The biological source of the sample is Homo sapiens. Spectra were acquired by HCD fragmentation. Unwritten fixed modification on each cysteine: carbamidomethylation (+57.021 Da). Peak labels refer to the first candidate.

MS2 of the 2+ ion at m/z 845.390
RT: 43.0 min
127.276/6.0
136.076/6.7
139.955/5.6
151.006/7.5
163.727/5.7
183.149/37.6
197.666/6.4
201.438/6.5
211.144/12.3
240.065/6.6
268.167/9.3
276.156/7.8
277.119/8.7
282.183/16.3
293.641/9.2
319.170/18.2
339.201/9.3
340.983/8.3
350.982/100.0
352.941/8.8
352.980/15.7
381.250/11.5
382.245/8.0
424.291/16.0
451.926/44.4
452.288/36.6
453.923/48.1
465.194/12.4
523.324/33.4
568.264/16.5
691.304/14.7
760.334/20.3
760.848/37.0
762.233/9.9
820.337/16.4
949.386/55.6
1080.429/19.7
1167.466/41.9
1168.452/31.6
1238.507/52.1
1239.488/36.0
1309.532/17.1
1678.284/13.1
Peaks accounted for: {"319.170": "y3", "691.304": "y6", "820.337": "y7", "949.386": "y8", "1080.429": "y9", "1167.466": "y10", "1238.507": "y11", "1309.532": "y12", "760.334": "y14++", "268.167": "b3", "381.250": "b4", "452.288": "b5", "523.324": "b6", "424.291": "a5", "282.183": "internal-PLA"}
Candidate sequences: {"GLPLAASMQ[+0.9840]EDEQSGR": 0.99}
Modifications: deamidation on Q9
Formula: C68H112N20O28S
Theoretical neutral mass: 1688.7676 Da
Share of listed intensity explained: 42%
Backbone bonds with an ion: 10 of 15
Source protein: Vesicle-trafficking protein SEC22b (SEC22B, O75396)
Location: 13-28
Stretches of unproven order: G1-L2, D11-Q13, S14-R16